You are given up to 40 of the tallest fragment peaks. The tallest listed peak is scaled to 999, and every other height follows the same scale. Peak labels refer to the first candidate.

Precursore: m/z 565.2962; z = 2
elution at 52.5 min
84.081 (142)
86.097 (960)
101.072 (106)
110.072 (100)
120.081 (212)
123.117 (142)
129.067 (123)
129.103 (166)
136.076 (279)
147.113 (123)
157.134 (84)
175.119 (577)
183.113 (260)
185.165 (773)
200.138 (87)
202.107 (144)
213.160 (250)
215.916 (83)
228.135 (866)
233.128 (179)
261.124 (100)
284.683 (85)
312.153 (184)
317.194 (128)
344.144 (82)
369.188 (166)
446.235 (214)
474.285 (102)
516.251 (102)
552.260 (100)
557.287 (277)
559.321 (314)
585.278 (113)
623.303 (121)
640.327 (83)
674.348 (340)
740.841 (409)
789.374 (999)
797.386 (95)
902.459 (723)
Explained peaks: 86.10 is Imm-L/I, 101.07 is a2, 129.07 is b2, 175.12 is y1, 185.17 is int VL-CO, 200.14 is a3, 213.16 is int VL, 228.14 is b3, 317.19 is y3, 344.14 is int LDD, 446.24 is y4, 559.32 is y5, 674.35 is y6, 789.37 is y7, 902.46 is y8
Possible sequences:
* GAVLDDIEAAR, 0.99
Theoretical neutral mass: 1128.5775 Da | Intensity explained: 63% | Bond coverage: 8 of 10 | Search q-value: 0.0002 | Protein: Mitochondrial Processing Peptidase beta subunit (MPP, D8LCM5) | Species: Ectocarpus siliculosus | Neutral mass: 1128.578 Da

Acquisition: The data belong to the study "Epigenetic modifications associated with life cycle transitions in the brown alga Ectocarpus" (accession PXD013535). The sample derives from Ectocarpus siliculosus. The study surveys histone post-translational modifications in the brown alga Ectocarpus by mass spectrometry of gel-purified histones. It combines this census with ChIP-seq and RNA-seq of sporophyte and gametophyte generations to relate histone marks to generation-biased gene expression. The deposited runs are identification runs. Sample details: strain: Ec32; material: histones from isolated nuclei; extract: acid-extracted histones, SDS-PAGE gel band, protease digest. The digestion used trypsin. MS2 spectra: HCD, acquired on Q Exactive HF-X.